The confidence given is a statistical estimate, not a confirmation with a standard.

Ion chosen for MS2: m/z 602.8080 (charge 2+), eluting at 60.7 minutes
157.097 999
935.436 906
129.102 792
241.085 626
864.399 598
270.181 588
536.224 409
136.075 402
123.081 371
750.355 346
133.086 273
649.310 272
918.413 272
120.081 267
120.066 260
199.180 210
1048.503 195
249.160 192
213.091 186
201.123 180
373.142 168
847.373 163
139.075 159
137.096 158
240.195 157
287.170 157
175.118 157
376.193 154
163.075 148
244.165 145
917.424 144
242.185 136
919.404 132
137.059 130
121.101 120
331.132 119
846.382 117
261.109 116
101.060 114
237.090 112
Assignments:
129.102  a1
157.097  b1
175.118  y1
242.185  a2
270.181  b2
376.193  y3
536.224  y4
649.310  y5
750.355  y6
846.382  y7-H2O
847.373  y7-NH3
864.399  y7
917.424  y8-H2O
918.413  y8-NH3
935.436  y8
Suggested sequence: [+43.0058]-LIANTLC[+57.0215]NSR
Probability correct: 85%
Modifications: carbamylation on the N-terminus and carbamidomethylation on C7; Chemical formula: C48H85N17O17S; Matched intensity: 54%; Bonds covered: 8 of 9; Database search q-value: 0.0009; Protein: Factor VII-activating protease (HABP2, Q14520); Location: 471-480; Protein's organism: Homo sapiens; Measured neutral mass: 1203.601 Da

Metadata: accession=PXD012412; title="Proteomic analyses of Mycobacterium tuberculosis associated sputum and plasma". The study's record names Mycobacterium tuberculosis and Homo sapiens. The sample: material: blood plasma; extract: FASP tryptic digest. Enzyme: trypsin. Note that the data were acquired on Q Exactive with HCD fragmentation.